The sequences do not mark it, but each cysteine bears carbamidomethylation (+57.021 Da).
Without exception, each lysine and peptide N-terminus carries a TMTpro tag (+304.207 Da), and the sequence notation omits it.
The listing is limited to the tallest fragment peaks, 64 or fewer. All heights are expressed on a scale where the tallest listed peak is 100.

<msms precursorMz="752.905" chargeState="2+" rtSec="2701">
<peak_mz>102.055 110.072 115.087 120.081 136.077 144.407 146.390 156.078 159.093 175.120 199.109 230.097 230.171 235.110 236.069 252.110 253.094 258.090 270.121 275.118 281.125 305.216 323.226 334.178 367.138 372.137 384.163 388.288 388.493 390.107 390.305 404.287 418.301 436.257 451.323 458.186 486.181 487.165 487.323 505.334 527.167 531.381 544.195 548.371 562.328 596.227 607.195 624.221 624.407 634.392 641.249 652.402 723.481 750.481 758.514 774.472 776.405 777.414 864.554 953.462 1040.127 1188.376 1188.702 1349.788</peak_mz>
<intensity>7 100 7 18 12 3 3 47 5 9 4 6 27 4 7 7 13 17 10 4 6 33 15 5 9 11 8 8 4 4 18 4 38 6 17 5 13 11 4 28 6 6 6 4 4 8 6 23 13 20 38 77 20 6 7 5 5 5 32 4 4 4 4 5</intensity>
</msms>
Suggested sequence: ISFVIPCNNH
Confidence in the match: 0.99
Close rivals: -
Formula: C61[13C]7H106N16[15N]2O18S; Monoisotopic mass: 1503.7829 Da; Bond coverage: 8 of 9; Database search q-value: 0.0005; Source protein: Scrapie-responsive protein 1 (Scrg1, O88745); Location: 89-98; Observed mass: 1503.795 Da
Peaks accounted for: {"110.072": "immonium H", "120.081": "immonium F", "156.078": "y1", "230.097": "PC-CO internal", "235.110": "SF internal", "252.110": "y2-H2O", "253.094": "y2-NH3", "258.090": "PC internal", "270.121": "y2", "305.216": "whole tag", "334.178": "SFV internal", "367.138": "y3-NH3", "372.137": "PCN internal", "384.163": "y3", "390.305": "a1", "418.301": "b1", "486.181": "PCNN internal", "487.323": "b2-H2O", "505.334": "b2", "527.167": "y4-NH3", "544.195": "y4", "624.221": "y5-NH3", "624.407": "a3", "634.392": "b3-H2O", "641.249": "y5", "652.402": "b3", "864.554": "b5"}

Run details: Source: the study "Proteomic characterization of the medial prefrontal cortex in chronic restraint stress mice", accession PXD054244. Species sampled: Mus musculus. The sample: material: medial prefrontal cortex. Digestion enzyme: trypsin. Note that the instrument was Orbitrap Fusion Lumos.